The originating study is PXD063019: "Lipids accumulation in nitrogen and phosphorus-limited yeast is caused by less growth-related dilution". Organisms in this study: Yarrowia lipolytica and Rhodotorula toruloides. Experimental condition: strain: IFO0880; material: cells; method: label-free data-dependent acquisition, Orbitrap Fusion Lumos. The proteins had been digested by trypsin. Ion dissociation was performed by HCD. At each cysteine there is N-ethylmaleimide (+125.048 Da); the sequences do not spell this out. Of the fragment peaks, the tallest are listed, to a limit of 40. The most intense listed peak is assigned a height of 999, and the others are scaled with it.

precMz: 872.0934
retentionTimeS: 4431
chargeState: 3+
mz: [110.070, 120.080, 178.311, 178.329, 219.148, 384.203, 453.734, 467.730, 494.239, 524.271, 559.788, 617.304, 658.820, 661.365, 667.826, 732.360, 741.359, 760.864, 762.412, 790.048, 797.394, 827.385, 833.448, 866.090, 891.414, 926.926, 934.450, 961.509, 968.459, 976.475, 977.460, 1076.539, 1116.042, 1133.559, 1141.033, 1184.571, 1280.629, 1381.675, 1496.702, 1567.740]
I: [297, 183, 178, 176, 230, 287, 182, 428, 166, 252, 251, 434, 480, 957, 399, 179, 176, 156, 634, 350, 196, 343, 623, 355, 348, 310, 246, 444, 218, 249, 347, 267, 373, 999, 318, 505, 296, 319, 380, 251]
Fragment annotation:
immonium H 110.070
immonium F 120.080
a2 219.148
b3 384.203
b8^2 467.730
b9^2 524.271
b10^2 559.788
b11^2 617.304
b12-18^2 658.820
y5 661.365
b12^2 667.826
b13-18^2 732.360
b13^2 741.359
b14-18^2 760.864
y6 762.412
y21^3 790.048
b7 797.394
b15^2 827.385
y7 833.448
precursor-18^3 866.090
b16^2 891.414
b17^2 926.926
b8 934.450
y8 961.509
b18-18^2 968.459
b18^2 977.460
y9 1076.539
y20^2 1116.042
y10 1133.559
y21^2 1184.571
y11 1280.629
y12 1381.675
y13 1496.702
y14 1567.740
Assignment: FVHDLNAHLADTFGDQATPFELR
Assignment confidence: firm
Share of listed intensity explained: 91%; Bonds covered: 14 of 22; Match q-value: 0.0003; Protein: ZZ-type domain-containing protein (FGENESH: predicted gene_8.162, A0A0K3CMQ8); Residues: 207-229; Species: Rhodotorula toruloides; Measured neutral mass: 2613.258 Da; Order not fixed by the main ion series: F1-V2, D4-A7, P19-R23